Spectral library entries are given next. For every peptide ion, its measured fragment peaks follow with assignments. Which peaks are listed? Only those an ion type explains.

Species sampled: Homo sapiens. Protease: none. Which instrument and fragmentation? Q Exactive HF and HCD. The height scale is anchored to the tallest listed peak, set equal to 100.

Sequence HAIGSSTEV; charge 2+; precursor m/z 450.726
```
(72.082 : 89) "imm. V"
(74.061 : 25) "imm. T"
(84.045 : 24) "imm. E-H2O"
(86.097 : 14) "imm. L/I"
(102.056 : 100) "imm. E"
(110.072 : 30) "imm. H"
(118.087 : 88) "y_1"
(181.109 : 11) "a_2"
(203.103 : 5) "internal TE-CO"
(209.104 : 48) "b_2"
(213.087 : 5) "internal TE-H2O"
(229.119 : 52) "y_2-H2O"
(231.098 : 10) "internal TE"
(247.130 : 5) "y_2"
(304.178 : 12) "b_3-H2O"
(322.189 : 19) "b_3"
(379.210 : 15) "b_4"
(448.232 : 10) "b_5-H2O"
(466.243 : 18) "b_5"
(535.264 : 13) "b_6-H2O"
(553.275 : 7) "b_6"
(636.312 : 24) "b_7-H2O"
(654.322 : 9) "b_7"
(765.357 : 6) "b_8-H2O"
(783.364 : 9) "b_8"
```
Match confidence: very high, 99%

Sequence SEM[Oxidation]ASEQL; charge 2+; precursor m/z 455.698
```
(84.045 : 50) "imm. E-H2O"
(86.097 : 100) "imm. L/I"
(101.072 : 31) "imm. Q"
(102.056 : 20) "imm. E"
(132.102 : 66) "y_1"
(189.088 : 12) "a_2"
(199.072 : 8) "b_2-H2O"
(217.083 : 14) "b_2"
(242.151 : 13) "y_2-H2O"
(243.135 : 34) "y_2-NH3"
(346.108 : 6) "b_3-H2O"
(364.119 : 19) "b_3"
(417.145 : 7) "b_4-H2O"
(435.156 : 16) "b_4"
(504.176 : 7) "b_5-H2O"
(522.189 : 8) "b_5"
(633.221 : 6) "b_6-H2O"
```
Match confidence: very high, 99%

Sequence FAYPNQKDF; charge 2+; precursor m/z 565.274
```
(84.082 : 9) "imm. K-NH3"
(120.081 : 86) "imm. F"
(136.076 : 100) "imm. Y"
(166.087 : 5) "y_1"
(191.119 : 33) "a_2"
(212.104 : 7) "internal PN"
(219.114 : 35) "b_2"
(340.163 : 14) "internal PNQ"
(374.686 : 15) "y_6^2"
(409.210 : 6) "y_3"
(456.218 : 5) "y_7^2"
(468.258 : 8) "internal PNQK"
(583.285 : 8) "internal PNQKD"
(651.312 : 5) "y_5"
(748.365 : 22) "y_6"
(911.430 : 4) "y_7"
```
Match confidence: very high, 99%